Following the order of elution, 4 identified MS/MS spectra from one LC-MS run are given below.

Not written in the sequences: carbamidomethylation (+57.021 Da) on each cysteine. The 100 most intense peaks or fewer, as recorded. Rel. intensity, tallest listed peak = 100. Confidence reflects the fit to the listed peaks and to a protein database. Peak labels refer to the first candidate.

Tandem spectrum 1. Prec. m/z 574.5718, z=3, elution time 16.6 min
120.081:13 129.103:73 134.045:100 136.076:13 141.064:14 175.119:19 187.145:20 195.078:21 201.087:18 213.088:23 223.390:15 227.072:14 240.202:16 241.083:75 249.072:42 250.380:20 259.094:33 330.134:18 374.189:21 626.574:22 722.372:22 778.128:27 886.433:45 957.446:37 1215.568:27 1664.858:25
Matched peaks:
  134.045 y1 +D
  249.072 y2 +D
  886.433 b7
  1215.568 b10 +AEE
Ranked matches:
* KRDLDEEAEEEEDD (prob. 90%)

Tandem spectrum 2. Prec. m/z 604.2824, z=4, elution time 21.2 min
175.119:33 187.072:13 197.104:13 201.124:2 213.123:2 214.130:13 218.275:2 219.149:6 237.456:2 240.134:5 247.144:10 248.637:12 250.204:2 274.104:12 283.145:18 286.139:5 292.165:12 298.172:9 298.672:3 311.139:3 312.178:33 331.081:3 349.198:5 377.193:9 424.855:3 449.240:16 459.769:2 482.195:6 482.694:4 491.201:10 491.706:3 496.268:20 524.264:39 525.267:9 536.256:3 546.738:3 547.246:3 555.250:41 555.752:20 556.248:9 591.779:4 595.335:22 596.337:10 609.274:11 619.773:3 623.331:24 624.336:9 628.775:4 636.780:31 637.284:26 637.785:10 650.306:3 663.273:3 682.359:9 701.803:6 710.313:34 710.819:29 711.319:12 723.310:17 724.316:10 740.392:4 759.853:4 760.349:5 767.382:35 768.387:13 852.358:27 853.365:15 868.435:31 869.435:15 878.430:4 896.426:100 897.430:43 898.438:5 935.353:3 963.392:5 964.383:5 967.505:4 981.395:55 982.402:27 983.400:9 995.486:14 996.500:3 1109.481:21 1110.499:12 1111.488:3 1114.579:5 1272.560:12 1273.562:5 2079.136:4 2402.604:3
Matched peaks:
  175.119 y1 +R
  312.178 y2 +H
  449.240 y3 +H
  609.274 y4 +C
  723.310 y5 +N
  852.358 y6 +E
  981.395 y7 +E
  491.201 y7++
  1109.481 y8 +K
  555.250 y8++
  1272.560 y9 +Y
  636.780 y9++
  424.855 y9+++
  710.313 y10++ +F
  759.853 y11++ +V
  214.130 b2 +GR
  377.193 b3 +Y
  524.264 b4 +F
  623.331 b5 +V
  767.382 b7 +SG
  896.426 b8 +E
  995.486 b9 +V
  963.392 y7-H2O
  482.195 y7-H2O++
  546.738 y8-NH3++
  701.803 y10-NH3++
  197.104 b2-NH3
  1111.488 b18-H2O++
  349.198 a3
  496.268 a4
  595.335 a5
  868.435 a8
  967.505 a9
  187.072 internal GE
  219.149 internal FV-CO
  247.144 internal FV
  274.104 internal SGE
  283.145 internal YF-CO
  286.139 internal GEV
  292.165 internal YK
  311.139 internal YF
  482.694 y7-H2O++ isotope
  491.706 y7++ isotope
  525.267 b4 isotope
  555.752 y8++ isotope
  556.248 y8++ 2nd isotope
  596.337 a5 isotope
  624.336 b5 isotope
  637.284 y9++ isotope
  637.785 y9++ 2nd isotope
  710.819 y10++ isotope
  711.319 y10++ 2nd isotope
  724.316 y5 isotope
  760.349 y11++ isotope
  768.387 b7 isotope
  853.365 y6 isotope
  869.435 a8 isotope
  897.430 b8 isotope
  898.438 b8 2nd isotope
  982.402 y7 isotope
  983.400 y7 2nd isotope
  1273.562 y9 isotope
Ranked matches:
* GRYFVSGEVFYKEENCHHR (prob. 99%)

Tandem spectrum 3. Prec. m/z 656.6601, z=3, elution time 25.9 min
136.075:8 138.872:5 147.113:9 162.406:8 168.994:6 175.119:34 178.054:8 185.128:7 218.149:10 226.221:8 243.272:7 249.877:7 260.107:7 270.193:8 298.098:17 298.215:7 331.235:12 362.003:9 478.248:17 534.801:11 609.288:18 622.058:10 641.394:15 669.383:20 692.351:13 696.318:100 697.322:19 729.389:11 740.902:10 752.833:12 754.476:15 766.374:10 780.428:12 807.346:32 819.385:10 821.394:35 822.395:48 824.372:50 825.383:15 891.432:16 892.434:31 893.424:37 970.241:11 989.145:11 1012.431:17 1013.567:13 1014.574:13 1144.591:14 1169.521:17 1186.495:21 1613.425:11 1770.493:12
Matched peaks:
  175.119 y1 +R
  478.248 y4 +ATM
  609.288 y5 +M
  696.318 y6 +S
  824.372 y7 +Q
  1012.431 y9 +GM
  1186.495 y11 +SS
  669.383 b6
  1013.567 b10
  1144.591 b11 +M
  807.346 y7-NH3
  641.394 a6
  697.322 y6 isotope
  1014.574 b10 isotope
Ranked matches:
* KGRPMVISSGMQSMATMR (prob. 99%)

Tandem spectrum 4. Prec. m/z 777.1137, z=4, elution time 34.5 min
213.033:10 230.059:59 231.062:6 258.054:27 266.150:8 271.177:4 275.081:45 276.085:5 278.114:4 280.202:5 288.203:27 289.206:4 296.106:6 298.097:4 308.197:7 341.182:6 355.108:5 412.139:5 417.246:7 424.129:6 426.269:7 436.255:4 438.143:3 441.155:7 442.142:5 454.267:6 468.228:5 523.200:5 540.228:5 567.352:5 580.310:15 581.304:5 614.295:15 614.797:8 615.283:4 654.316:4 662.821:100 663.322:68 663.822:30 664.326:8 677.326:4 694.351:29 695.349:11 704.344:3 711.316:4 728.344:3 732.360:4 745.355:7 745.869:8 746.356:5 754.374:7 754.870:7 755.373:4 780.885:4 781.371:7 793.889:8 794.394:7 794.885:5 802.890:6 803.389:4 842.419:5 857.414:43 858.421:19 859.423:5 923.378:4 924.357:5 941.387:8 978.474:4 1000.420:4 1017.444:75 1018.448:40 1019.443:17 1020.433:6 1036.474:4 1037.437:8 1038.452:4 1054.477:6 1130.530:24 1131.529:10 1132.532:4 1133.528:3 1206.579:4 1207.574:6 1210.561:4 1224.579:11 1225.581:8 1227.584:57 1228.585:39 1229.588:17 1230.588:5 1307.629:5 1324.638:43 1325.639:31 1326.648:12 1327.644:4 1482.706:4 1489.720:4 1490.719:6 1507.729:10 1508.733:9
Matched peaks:
  288.203 y2 +IR
  417.246 y3 +E
  580.310 y4 +Y
  694.351 y5 +N
  857.414 y6 +Y
  1017.444 y7 +C
  1130.530 y8 +I
  1227.584 y9 +P
  614.295 y9++
  1324.638 y10 +P
  662.821 y10++
  1482.706 y12 +GT
  275.081 b2 +CN
  728.344 b7
  271.177 y2-NH3
  677.326 y5-NH3
  1000.420 y7-NH3
  1210.561 y9-NH3
  704.344 y11-H2O++
  258.054 b2-NH3
  355.108 b3-NH3
  441.155 b4-H2O
  442.142 b4-NH3
  540.228 b5-H2O
  711.316 b7-NH3
  278.114 internal YN
  298.097 internal CH
  308.197 internal PPI
  341.182 internal PSVG
  412.139 internal CHN
  438.143 internal CYN
  454.267 internal PSVGL
  468.228 internal PPIC
  567.352 internal PSVGLI
  276.085 b2 isotope
  289.206 y2 isotope
  614.797 y9++ isotope
  663.322 y10++ isotope
  663.822 y10++ 2nd isotope
  664.326 y10++ 3rd isotope
  695.349 y5 isotope
  858.421 y6 isotope
  859.423 y6 2nd isotope
  1018.448 y7 isotope
  1019.443 y7 2nd isotope
  1131.529 y8 isotope
  1132.532 y8 2nd isotope
  1133.528 y8 3rd isotope
  1228.585 y9 isotope
  1229.588 y9 2nd isotope
  1230.588 y9 3rd isotope
  1325.639 y10 isotope
  1326.648 y10 2nd isotope
  1327.644 y10 3rd isotope
Ranked matches:
* CNPSVGLICHNKDQGTPPICYNYEIR (prob. 99%)

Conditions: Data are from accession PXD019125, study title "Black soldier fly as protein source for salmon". The sample was taken from Salmo salar. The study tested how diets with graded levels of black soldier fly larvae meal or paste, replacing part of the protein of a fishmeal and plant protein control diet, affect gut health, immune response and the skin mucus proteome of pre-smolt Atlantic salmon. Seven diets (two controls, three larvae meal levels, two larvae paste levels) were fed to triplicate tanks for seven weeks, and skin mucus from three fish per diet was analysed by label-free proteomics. Skin mucus soluble protein (20 µg in PBS, pH 8 with ammonium bicarbonate) digested with trypsin overnight; nanoLC (Ultimate 3000) coupled to Q Exactive LC-MS/MS; MaxQuant label-free (MaxLFQ) quantification against salmon proteome. Sample conditions: material: skin mucus; time: 7 weeks of feeding. Digestion: trypsin. Setup: Q Exactive, HCD.